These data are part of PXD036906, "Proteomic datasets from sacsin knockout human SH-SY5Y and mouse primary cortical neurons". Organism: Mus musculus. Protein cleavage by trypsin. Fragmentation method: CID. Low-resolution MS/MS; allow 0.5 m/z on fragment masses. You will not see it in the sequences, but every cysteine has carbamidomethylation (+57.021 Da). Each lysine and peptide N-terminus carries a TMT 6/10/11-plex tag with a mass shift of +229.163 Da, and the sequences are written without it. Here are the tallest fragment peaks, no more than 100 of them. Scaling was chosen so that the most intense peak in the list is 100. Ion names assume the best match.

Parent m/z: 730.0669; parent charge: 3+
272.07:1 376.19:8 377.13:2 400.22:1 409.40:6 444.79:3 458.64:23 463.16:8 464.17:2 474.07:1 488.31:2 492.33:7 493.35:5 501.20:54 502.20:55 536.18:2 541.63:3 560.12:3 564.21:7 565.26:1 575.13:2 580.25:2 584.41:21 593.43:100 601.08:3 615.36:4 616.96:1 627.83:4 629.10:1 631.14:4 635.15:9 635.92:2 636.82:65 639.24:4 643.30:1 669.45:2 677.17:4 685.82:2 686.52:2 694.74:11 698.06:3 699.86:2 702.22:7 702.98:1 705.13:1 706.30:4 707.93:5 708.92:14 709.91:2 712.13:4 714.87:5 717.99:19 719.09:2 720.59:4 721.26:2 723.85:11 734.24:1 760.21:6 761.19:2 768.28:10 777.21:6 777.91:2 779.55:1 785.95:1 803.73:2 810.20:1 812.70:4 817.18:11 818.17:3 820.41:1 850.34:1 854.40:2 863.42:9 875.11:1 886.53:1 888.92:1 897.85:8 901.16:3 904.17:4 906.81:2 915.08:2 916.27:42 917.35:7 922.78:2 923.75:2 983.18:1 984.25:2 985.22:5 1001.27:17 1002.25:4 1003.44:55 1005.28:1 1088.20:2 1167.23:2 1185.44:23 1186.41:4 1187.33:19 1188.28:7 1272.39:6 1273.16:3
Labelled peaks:
y1+ 376.19
y1+ M+1 377.13
b8++ 458.64
y2+ 463.16
y2+ M+1 464.17
y8++ 501.20
b9++ 502.20
b4+ 560.12
y3+ 564.21
y3+ M+1 565.26
y10-H2O++ 584.41
y10++ 593.43
b5+ 631.14
y4+ 635.15
y11++ 636.82
y5+ 706.30
y13++ 714.87
precursor-H2O+++ 723.85
b6+ 760.21
b6+ M+1 761.19
b15-H2O++ 768.28
b15++ 777.21
b16++ 812.70
b7+ 817.18
b7+ M+1 818.17
b17++ 863.42
b18++ 906.81
b8+ 916.27
b8+ M+1 917.35
y8+ 1001.27
y8+ M+1 1002.25
b9+ 1003.44
y10+ 1185.44
y10+ M+1 1186.41
b11+ 1187.33
b11+ M+1 1188.28
y11+ 1272.39
Best hit: GSSVAEGVSPSPPTAATSK (prob. 99%)
Modified residues: only the fixed ones | Elemental formula: C88[13C]8H160N22[15N]2O33 | Precursor error: -0.0 ppm | Cleavages seen: 12 of 18 | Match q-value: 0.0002 | Protein match: Microtubule cross-linking factor 3 (Mtcl3, Q6NZL0) | Protein positions: 206-224 | Precursor neutral mass: 2187.179 Da | Stretches of unproven order: G1-V4, P10-S11, P12-T14